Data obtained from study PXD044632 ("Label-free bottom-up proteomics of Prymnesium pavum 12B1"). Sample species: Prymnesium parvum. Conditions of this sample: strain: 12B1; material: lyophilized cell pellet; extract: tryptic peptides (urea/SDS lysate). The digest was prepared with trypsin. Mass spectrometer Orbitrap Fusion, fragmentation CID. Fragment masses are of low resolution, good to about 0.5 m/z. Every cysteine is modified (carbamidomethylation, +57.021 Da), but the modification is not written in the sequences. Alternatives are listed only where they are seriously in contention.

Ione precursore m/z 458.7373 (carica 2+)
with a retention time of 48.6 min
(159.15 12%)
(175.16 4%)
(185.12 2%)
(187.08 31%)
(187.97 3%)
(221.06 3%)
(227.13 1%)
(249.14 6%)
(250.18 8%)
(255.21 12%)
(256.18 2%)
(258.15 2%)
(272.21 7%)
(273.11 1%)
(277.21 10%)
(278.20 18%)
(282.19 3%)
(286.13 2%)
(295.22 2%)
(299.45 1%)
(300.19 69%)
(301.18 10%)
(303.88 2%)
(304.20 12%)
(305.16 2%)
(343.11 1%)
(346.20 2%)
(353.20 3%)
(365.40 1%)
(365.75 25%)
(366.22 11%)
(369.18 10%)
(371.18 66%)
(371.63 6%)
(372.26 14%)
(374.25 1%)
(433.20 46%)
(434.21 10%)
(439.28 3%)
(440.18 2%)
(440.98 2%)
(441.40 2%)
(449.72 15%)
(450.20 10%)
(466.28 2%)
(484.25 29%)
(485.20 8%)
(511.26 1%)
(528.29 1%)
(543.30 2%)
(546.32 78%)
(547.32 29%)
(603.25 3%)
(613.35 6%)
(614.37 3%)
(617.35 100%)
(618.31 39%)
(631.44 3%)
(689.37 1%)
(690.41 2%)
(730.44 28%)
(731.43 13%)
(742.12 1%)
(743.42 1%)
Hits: {"DALALEER": "secure"}
Modifications: none
Molecular formula: C38H65N11O15
Monoisotopic mass: 915.4662 Da
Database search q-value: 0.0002
Protein: 14-3-3 domain-containing protein (AB1Y20_020595, A0AB34JYH1)
Neutral mass: 915.460 Da
Order not shown by the fragments: D1-A2
Annotated peaks: 159.15 [a_2] | 175.16 [y_1] | 187.08 [b_2] | 272.21 [a_3] | 282.19 [b_3-H2O] | 300.19 [b_3] | 304.20 [y_2] | 353.20 [b_4-H2O] | 365.75 [y_6++] | 371.18 [b_4] | 433.20 [y_3] | 434.21 [y_3 iso1] | 449.72 [p-H2O++] | 466.28 [b_5-H2O] | 484.25 [b_5] | 485.20 [b_5 iso1] | 546.32 [y_4] | 547.32 [y_4 iso1] | 613.35 [b_6] | 614.37 [b_6 iso1] | 617.35 [y_5] | 618.31 [y_5 iso1] | 730.44 [y_6] | 731.43 [y_6 iso1]